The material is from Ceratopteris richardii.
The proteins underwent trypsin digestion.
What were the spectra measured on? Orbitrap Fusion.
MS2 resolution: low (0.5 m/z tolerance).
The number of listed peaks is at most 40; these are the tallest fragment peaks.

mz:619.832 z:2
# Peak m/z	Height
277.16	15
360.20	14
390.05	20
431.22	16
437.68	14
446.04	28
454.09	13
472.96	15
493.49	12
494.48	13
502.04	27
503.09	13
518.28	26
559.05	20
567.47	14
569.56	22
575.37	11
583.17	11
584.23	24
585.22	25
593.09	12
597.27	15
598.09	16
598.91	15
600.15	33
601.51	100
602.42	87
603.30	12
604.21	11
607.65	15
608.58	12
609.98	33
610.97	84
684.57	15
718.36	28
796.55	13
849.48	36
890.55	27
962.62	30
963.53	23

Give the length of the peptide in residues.
It has 11 residues.

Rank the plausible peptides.
LYLMTVSANAR
Confidence: confident, 99%

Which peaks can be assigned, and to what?
610.97 prec-H2O²⁺ | 849.48 y8 | 962.62 y9 | 718.36 y7 | 518.28 y5 | 963.53 y9 M+1 | 431.22 y4 | 277.16 b2 | 360.20 y3

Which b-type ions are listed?
b2.

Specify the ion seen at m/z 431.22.
m/z 431.22 corresponds to y4, i.e. the last 4 residues (ANAR), charge 1+.

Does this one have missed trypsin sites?
The peptide contains none.